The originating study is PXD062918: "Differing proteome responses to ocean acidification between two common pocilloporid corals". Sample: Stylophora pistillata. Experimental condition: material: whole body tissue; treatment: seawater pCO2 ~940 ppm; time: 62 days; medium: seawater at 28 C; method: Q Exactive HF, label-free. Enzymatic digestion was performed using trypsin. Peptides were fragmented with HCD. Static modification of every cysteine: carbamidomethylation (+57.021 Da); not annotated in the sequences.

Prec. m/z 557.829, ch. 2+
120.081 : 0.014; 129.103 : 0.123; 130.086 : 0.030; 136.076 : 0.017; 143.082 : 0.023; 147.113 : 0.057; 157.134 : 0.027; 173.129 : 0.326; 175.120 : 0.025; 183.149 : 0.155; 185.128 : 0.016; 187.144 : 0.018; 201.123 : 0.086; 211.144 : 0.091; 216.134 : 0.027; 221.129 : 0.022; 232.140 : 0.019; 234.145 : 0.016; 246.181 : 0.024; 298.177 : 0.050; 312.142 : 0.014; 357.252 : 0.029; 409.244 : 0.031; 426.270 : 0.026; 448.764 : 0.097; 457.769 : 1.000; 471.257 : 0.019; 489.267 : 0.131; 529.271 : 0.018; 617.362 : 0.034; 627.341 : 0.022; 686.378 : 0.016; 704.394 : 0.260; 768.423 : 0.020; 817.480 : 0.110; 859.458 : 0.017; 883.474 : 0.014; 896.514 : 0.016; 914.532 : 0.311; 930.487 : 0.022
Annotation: 147.113 (y1 +K), 234.145 (y2 +S), 489.267 (y5 +PAS), 617.362 (y6 +K), 704.394 (y7 +S), 817.480 (y8 +L), 409.244 (y8^2), 914.532 (y9 +P), 457.769 (y9^2), 201.123 (b2 +SL), 298.177 (b3 +P), 129.103 (y1-H2O), 130.086 (y1-NH3), 216.134 (y2-H2O), 471.257 (y5-H2O), 686.378 (y7-H2O), 896.514 (y9-H2O), 448.764 (y9-H2O^2), 173.129 (a2), 183.149 (LP-CO internal), 211.144 (LP internal), 426.270 (PLSK internal)
Sequence: SLPLSKPASSK
Conf.: 0.99
Modified residues: none; Matched intensity: 89%; Bond coverage: 7 of 10; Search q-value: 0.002; Residues whose order the peaks leave open: S1-L2, P7-S9